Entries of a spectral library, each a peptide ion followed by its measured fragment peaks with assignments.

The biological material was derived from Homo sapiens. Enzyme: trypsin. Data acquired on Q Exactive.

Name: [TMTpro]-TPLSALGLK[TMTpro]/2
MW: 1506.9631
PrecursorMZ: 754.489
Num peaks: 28
305.215 108 cleaved tag
323.224 103
362.236 85
378.264 87 a1
406.258 843 b1
425.632 61
451.319 291 y1
459.369 115
506.269 65
548.299 96
564.405 96 y2
588.406 79 a3
616.399 108 b3
621.425 266 y3
703.431 96 b4
734.508 130 y4
758.060 91
774.468 155 b5
805.548 230 y5
892.574 271 y6
895.522 108
916.542 127
947.473 365
1070.683 161
1102.713 999 y8
1274.087 212
1347.830 896
1352.849 889
Match probability: 0.99

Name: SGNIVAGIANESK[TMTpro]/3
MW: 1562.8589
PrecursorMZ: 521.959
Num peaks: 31
305.214 92 cleaved tag
315.129 51 internal ANE
327.166 79
344.192 154 a4
358.172 28
372.187 170 b4
388.289 69
412.254 24
426.234 103
434.255 28
451.319 718 y1
454.228 45 b5-NH3
459.370 36
471.255 94 b5
485.234 31
497.269 28
511.249 23
524.280 52 b6-H2O
538.351 999 y2
544.350 31
554.292 26
556.272 33
581.303 49 b7-H2O
599.314 56 b7
649.383 66 y3-H2O
667.394 246 y3
712.397 74 b8
764.411 49 y4-NH3
781.435 213 y4
835.449 55 y5-NH3
852.473 72 y5
Match probability: 0.99

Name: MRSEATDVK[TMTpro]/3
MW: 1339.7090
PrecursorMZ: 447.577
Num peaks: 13
305.215 46 cleaved tag
362.025 30
388.287 32
451.319 999 y1
504.222 86 b4
550.387 119 y2
575.259 122 b5
636.182 23
647.403 25 y3-H2O
658.297 57 b6-H2O
665.416 68 y3
676.309 42 b6
791.334 872 b7
Match probability: 0.99

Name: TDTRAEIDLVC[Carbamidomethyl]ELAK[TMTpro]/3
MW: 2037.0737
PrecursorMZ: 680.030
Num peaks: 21
290.079 215 internal C[Carbamidomethyl]E
363.380 29
389.150 47 internal VC[Carbamidomethyl]E
403.164 95 internal C[Carbamidomethyl]EL
418.295 44
451.318 970 y1
459.368 275
474.229 33 b4
522.355 999 y2
558.435 56
572.451 64
614.769 39
630.471 46
635.438 401 y3
686.343 78
764.480 162 y4
902.417 654 b8
924.510 209 y5
1015.502 635 b9
1070.184 116
1114.569 914 b10
Match probability: 0.99

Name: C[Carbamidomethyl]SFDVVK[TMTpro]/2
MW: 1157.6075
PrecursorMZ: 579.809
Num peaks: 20
248.069 297 b2
305.215 122 cleaved tag
323.224 109
350.133 94 internal SFD
377.130 136 b3-H2O
395.139 134 b3
419.257 41
451.318 974 y1
492.154 55 b4-H2O
510.164 350 b4
550.388 999 y2
562.350 109
564.209 41
566.345 77
591.220 43 b5-H2O
609.232 70 b5
634.336 44
649.455 263 y3
764.482 316 y4
911.547 218 y5
Match probability: 0.99

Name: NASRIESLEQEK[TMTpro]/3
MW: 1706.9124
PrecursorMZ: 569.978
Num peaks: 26
258.108 126 internal EQ
305.216 89 cleaved tag
330.166 35 internal IES
388.286 83
429.220 66 b4
451.319 999 y1
459.368 44
516.391 32
542.302 37 b5
562.350 107 y2-H2O
580.356 688 y2
671.345 243 b6
691.394 267 y3-NH3
708.420 351 y3
730.382 48 a7
740.366 217 b7-H2O
741.501 72
758.378 548 b7
802.425 119
815.424 105
843.466 318 a8
853.449 58 b8-H2O
871.461 744 b8
972.509 107 a9
983.479 75 b9-NH3
1000.504 848 b9
Match probability: 0.99